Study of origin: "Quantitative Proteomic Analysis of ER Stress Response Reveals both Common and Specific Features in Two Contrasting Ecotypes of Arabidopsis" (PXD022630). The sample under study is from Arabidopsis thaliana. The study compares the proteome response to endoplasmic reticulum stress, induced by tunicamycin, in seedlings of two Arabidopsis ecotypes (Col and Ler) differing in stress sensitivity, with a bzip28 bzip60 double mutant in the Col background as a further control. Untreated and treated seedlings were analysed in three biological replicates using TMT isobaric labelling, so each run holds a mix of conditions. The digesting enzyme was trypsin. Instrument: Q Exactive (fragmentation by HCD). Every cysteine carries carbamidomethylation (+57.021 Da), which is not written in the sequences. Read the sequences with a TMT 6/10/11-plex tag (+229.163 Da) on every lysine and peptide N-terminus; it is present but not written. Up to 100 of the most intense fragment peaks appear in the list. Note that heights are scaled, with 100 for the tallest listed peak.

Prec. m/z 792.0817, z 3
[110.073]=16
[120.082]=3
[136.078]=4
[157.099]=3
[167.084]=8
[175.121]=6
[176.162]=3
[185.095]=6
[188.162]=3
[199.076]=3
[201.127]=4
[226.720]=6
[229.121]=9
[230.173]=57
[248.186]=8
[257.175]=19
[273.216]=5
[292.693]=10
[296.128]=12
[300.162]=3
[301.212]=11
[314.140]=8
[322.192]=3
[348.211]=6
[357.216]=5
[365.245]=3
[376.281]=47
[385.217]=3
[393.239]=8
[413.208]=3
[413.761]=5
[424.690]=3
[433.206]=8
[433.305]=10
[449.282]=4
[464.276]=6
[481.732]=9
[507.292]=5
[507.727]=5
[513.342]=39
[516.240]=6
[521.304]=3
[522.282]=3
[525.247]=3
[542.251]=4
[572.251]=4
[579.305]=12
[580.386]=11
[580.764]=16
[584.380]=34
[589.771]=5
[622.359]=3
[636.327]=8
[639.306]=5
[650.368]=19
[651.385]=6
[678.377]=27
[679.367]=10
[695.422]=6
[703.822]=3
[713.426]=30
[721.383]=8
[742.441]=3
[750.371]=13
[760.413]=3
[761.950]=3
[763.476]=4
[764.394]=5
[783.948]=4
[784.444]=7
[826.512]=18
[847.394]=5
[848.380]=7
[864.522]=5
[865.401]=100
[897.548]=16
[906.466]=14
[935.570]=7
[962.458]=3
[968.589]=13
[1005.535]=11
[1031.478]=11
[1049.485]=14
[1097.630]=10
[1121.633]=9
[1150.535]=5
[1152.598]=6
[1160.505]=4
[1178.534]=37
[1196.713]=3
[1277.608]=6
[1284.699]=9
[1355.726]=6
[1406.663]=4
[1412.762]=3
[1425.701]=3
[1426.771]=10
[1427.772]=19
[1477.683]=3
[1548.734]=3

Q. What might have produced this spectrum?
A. YNENDPSEVEAALEAHK, almost certain

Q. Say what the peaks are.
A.
110.073,H immonium
136.078,Y immonium
157.099,PS-28 internal
167.084,PS-18 internal
185.095,PS internal
201.127,EV-28 internal
229.121,EV internal
230.173,whole tag
257.175,y2(2+)
292.693,y3(2+)
296.128,PSE-18 internal
300.162,VEA internal
314.140,PSE internal
348.211,y4-18(2+)
357.216,y4(2+)
365.245,a1
376.281,y1
385.217,EAAL internal
393.239,b1
413.208,PSEV internal
413.761,y5(2+)
449.282,y6(2+)
507.292,b2
513.342,y2
542.251,PSEVE internal
584.380,y3
636.327,b3
695.422,y4-18
713.426,y4
750.371,b4
826.512,y5
847.394,b5-18
848.380,b5-17
865.401,b5
897.548,y6
962.458,b6
968.589,y7
1031.478,b7-18
1049.485,b7
1097.630,y8
1150.535,a8
1178.534,b8
1196.713,y9
1277.608,b9
1406.663,b10
1412.762,y11
1477.683,b11
1548.734,b12